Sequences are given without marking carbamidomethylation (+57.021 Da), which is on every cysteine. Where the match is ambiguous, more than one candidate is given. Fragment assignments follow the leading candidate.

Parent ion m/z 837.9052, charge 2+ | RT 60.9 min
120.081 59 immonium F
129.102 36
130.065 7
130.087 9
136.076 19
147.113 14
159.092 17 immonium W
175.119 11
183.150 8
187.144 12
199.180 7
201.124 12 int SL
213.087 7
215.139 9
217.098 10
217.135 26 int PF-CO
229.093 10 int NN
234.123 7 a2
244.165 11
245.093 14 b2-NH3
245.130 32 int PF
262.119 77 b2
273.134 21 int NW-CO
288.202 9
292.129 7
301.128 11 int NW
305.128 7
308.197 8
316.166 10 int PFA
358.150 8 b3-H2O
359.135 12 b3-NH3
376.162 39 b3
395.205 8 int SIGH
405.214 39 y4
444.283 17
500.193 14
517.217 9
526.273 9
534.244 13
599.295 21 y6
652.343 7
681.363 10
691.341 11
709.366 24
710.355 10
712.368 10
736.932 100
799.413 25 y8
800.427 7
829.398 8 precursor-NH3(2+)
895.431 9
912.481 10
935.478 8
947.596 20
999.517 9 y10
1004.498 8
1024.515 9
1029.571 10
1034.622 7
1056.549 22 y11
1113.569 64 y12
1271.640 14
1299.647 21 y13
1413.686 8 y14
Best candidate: FNNWGGSLSIGHPFAA (prob. 99%)
Chemical formula: C78H107N21O21 | Precursor error: +0.5 ppm | Matched intensity: 52% | Bonds covered: 8 of 15 | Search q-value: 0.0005 | Protein: acetyl-CoA C-acyltransferase (PSYICH_LOCUS14316, A0A9P0DD85) | Location: 413-428 | Neutral mass: 1673.796 Da | Peptide ends: one end was not made by the enzyme | Stretches of unproven order: F1-N2, S7-L8, S9-I10, G11-H12, P13-A16

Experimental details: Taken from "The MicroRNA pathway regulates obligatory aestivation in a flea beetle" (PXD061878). The sample was taken from Psylliodes chrysocephalus. Sample conditions: material: whole body, adult females (pool of 4). Proteolysis was carried out with trypsin. How were the spectra acquired? On Q Exactive, using HCD.